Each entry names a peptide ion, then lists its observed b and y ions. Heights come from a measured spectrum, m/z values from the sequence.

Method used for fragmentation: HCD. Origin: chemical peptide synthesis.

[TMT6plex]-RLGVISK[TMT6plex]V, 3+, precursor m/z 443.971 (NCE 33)
- (118.086 50) y(1)
- (193.639 70) b(1)²⁺
- (250.181 20) b(2)²⁺
- (278.692 110) b(3)²⁺
- (328.226 130) b(4)²⁺
- (338.234 30) y(4)²⁺
- (384.768 140) b(5)²⁺
- (386.271 50) b(1)
- (428.284 110) b(6)²⁺
- (475.344 290) y(2)
- (556.377 20) b(3)
- (562.376 1000) y(3)
- (606.913 30) b(7)²⁺
- (655.445 90) b(4)
- (675.460 260) y(4)
- (768.529 30) b(5)
- (774.529 20) y(5)
- (831.550 30) y(6)
- (855.561 30) b(6)
- (944.634 20) y(7)

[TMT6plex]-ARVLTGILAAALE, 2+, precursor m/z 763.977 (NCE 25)
- (148.060 20) y(1)
- (261.145 90) y(2)
- (332.182 20) y(3)
- (403.219 20) y(4)
- (470.811 10) b(7)²⁺
- (474.256 10) y(5)
- (527.353 30) b(8)²⁺
- (562.871 100) b(9)²⁺
- (598.390 370) b(10)²⁺
- (633.908 1000) b(11)²⁺
- (690.450 680) b(12)²⁺
- (940.614 20) b(7)
- (1053.698 30) b(8)
- (1124.735 30) b(9)
- (1195.772 30) b(10)
- (1266.810 40) b(11)

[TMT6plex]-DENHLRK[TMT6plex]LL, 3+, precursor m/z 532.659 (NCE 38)
- (345.197 625) b(1)
- (363.174 650) b(4)²⁺
- (379.776 100) y(4)²⁺
- (419.716 75) b(5)²⁺
- (436.318 125) y(5)²⁺
- (474.240 450) b(2)
- (497.767 250) b(6)²⁺
- (504.848 100) y(6)²⁺
- (561.869 525) y(7)²⁺
- (588.283 850) b(3)
- (602.444 475) y(3)
- (626.390 1000) y(8)²⁺
- (725.342 325) b(4)
- (838.426 100) b(5)

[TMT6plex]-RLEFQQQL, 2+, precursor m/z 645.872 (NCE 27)
- (132.102 20) y(1)
- (260.160 70) y(2)
- (386.271 50) b(1)
- (388.219 40) y(3)
- (452.266 60) b(5)²⁺
- (499.355 20) b(2)
- (516.295 300) b(6)²⁺
- (580.325 1000) b(7)²⁺
- (628.398 100) b(3)
- (663.346 40) y(5)
- (775.466 50) b(4)
- (903.525 100) b(5)
- (1031.583 140) b(6)

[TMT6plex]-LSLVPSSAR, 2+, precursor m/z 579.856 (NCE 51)
- (175.119 590) y(1)
- (246.156 90) y(2)
- (333.188 50) y(3)
- (343.254 420) b(1)
- (420.220 30) y(4)
- (430.286 1000) b(2)
- (517.273 180) y(5)
- (543.370 530) b(3)
- (616.341 30) y(6)
- (642.439 150) b(4)
- (729.425 20) y(7)
- (816.457 20) y(8)

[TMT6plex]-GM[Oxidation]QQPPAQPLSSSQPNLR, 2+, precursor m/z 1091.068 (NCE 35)
- (175.119 110) y(1)
- (287.192 70) b(1)
- (288.203 20) y(2)
- (402.246 10) y(3)
- (434.227 30) b(2)
- (499.299 190) y(4)
- (562.286 80) b(3)
- (627.357 130) y(5)
- (690.344 300) b(4)
- (697.873 10) y(13)²⁺
- (714.389 50) y(6)
- (746.399 270) y(14)²⁺
- (787.397 20) b(5)
- (801.421 80) y(7)
- (874.458 10) y(16)²⁺
- (888.453 80) y(8)
- (955.487 30) b(7)
- (1001.537 30) y(9)
- (1083.545 150) b(8)
- (1098.590 470) y(10)
- (1226.649 90) y(11)
- (1297.686 70) y(12)
- (1394.739 260) y(13)
- (1491.791 1000) y(14)
- (1619.850 80) y(15)
- (1747.909 30) y(16)

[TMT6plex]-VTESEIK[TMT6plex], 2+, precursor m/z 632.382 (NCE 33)
- (329.239 880) b(1)
- (376.276 740) y(1)
- (430.286 200) b(2)
- (489.360 480) y(2)
- (559.329 430) b(3)
- (618.402 120) y(3)
- (646.361 170) b(4)
- (705.434 400) y(4)
- (775.404 590) b(5)
- (834.477 220) y(5)
- (888.488 360) b(6)
- (935.525 1000) y(6)

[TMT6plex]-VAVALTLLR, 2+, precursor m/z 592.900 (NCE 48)
- (175.119 1000) y(1)
- (288.203 140) y(2)
- (329.239 510) b(1)
- (393.266 10) y(7)²⁺
- (400.276 650) b(2)
- (401.287 140) y(3)
- (499.344 720) b(3)
- (502.335 60) y(4)
- (570.381 970) b(4)
- (615.419 40) y(5)
- (683.465 380) b(5)
- (686.456 80) y(6)
- (784.513 160) b(6)
- (785.524 100) y(7)
- (856.561 140) y(8)

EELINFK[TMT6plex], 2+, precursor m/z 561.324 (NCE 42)
- (259.092 1000) b(2)
- (372.177 100) b(3)
- (376.276 880) y(1)
- (523.344 520) y(2)
- (637.387 750) y(3)
- (750.471 160) y(4)